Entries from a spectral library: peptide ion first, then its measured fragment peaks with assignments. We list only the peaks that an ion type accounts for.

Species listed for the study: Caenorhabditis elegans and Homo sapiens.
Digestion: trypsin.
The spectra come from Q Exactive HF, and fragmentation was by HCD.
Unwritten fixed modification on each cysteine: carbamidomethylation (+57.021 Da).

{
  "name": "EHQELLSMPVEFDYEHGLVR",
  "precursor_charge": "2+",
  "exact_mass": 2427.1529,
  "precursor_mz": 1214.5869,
  "peaks": {"1460.718": [100, "y12"], "1678.790": [51, "y14"], "267.109": [40, "b2"], "637.294": [37, "b5"], "395.167": [33, "b3"], "524.210": [33, "b4"], "506.200": [33, "b4-H2O"], "873.459": [32, "y7"], "1791.881": [28, "y15"], "1591.757": [24, "y13"], "619.284": [23, "b5-H2O"], "581.352": [21, "y5"], "249.098": [21, "b2-H2O"], "750.380": [20, "b6"], "377.157": [19, "b3-H2O"], "819.400": [17, "b7-H2O"], "1904.969": [13, "y16"], "837.409": [13, "b7"], "1135.556": [12, "y9"], "371.193": [12, "int QEL"], "2033.995": [10, "y17"], "950.441": [10, "b8-H2O"], "609.299": [9, "a5"], "258.109": [9, "int QE"], "444.293": [8, "y4"], "1264.599": [8, "y10"], "175.119": [8, "y1"], "266.125": [7, "int HQ"], "968.452": [6, "b8"], "988.485": [5, "y8"], "732.368": [5, "b6-H2O"], "1443.692": [5, "y12-NH3"], "508.254": [4, "int HQEL"], "1363.661": [4, "y11"], "722.383": [4, "a6"], "951.431": [4, "b8-NH3"], "2162.074": [4, "y18"], "1661.776": [4, "y14-NH3"], "378.145": [4, "b3-NH3"], "710.396": [3, "y6"], "353.182": [3, "int QEL-H2O"], "496.214": [3, "a4"], "1205.586": [3, "p-H2O^2+"], "1660.776": [3, "y14-H2O"], "1442.704": [3, "y12-H2O"], "239.114": [2, "a2"]}
}
Probability: 0.99

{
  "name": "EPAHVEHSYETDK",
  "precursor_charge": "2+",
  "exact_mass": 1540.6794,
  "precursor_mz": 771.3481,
  "peaks": {"762.342": [100, "p-H2O^2+"], "110.072": [67, "imm. H"], "147.113": [59, "y1"], "129.102": [49, "y1-H2O"], "417.188": [47, "b4-H2O"], "622.777": [46, "y10^2+"], "363.189": [36, "y3"], "1008.426": [36, "y8"], "262.141": [35, "y2"], "306.156": [30, "int PAH"], "1107.497": [30, "y9"], "130.086": [27, "y1-NH3"], "645.298": [27, "b6-H2O"], "435.198": [26, "b4"], "742.327": [26, "y6"], "706.826": [23, "y12^2+"], "879.382": [19, "y7"], "516.256": [18, "b5-H2O"], "581.250": [17, "b10-H2O^2+"], "1244.550": [16, "y10"], "658.293": [15, "y11^2+"], "474.222": [15, "y4-H2O"], "1161.484": [15, "b10-H2O"], "990.406": [14, "y8-H2O"], "782.353": [13, "b7-H2O"], "169.096": [12, "int PA"], "869.387": [12, "b8-H2O"], "655.290": [12, "y5"], "492.230": [12, "y4"], "199.107": [12, "a2"], "136.075": [12, "imm. Y"], "280.128": [12, "b3-H2O"], "141.102": [11, "int PA-CO"], "689.286": [11, "b12-H2O^2+"], "516.726": [9, "b9-H2O^2+"], "1032.442": [9, "b9-H2O"], "1377.565": [8, "b12-H2O"], "1315.587": [8, "y11"]}
}
Probability: 0.99

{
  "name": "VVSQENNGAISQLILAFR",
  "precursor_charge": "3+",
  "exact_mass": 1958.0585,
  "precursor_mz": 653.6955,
  "peaks": {"619.394": [100, "y5"], "506.309": [76, "y4"], "947.568": [73, "y8"], "732.478": [60, "y6"], "175.119": [54, "y1"], "171.149": [46, "a2"], "216.098": [45, "int SQ"], "393.225": [45, "y3"], "199.145": [30, "b2"], "860.539": [27, "y7"], "1060.653": [23, "y9"], "899.422": [23, "b9"], "199.181": [21, "int LI-CO"], "322.187": [20, "y2"], "329.183": [19, "int ISQ"], "828.385": [18, "b8"], "227.176": [18, "int LI"], "305.161": [17, "y2-NH3"], "882.395": [14, "b9-NH3"], "201.123": [12, "int IS"], "198.088": [10, "int SQ-H2O"], "187.108": [10, "int VS"], "157.134": [10, "int AI-CO"], "811.365": [10, "b8-NH3"], "158.093": [9, "y1-NH3"], "185.128": [9, "int AI"], "930.539": [8, "y8-NH3"], "311.172": [8, "int ISQ-H2O"], "242.150": [7, "int QL"]}
}
Probability: 0.99

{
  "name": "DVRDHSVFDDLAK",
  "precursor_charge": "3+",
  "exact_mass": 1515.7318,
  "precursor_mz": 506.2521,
  "peaks": {"147.113": [100, "y1"], "129.102": [84, "y1-H2O"], "120.081": [80, "imm. F"], "130.087": [69, "y1-NH3"], "355.664": [53, "b6^2+"], "110.072": [48, "imm. H"], "312.148": [46, "b5^2+"], "346.659": [45, "b6-H2O^2+"], "593.760": [43, "b10^2+"], "378.130": [35, "int FDD"], "708.356": [33, "y6"], "218.150": [31, "y2"], "536.246": [26, "b9^2+"], "584.755": [23, "b10-H2O^2+"], "187.109": [22, "a2"], "623.289": [22, "b5"], "201.123": [21, "y2-NH3"], "396.192": [19, "b7-H2O^2+"], "331.233": [15, "y3"], "486.230": [14, "b4"], "405.200": [14, "b7^2+"], "710.319": [13, "b6"], "527.241": [12, "b9-H2O^2+"], "200.140": [11, "y2-H2O"], "561.292": [10, "y5"], "692.311": [10, "b6-H2O"], "446.260": [9, "y4"], "371.203": [9, "b3"]}
}
Probability: 0.99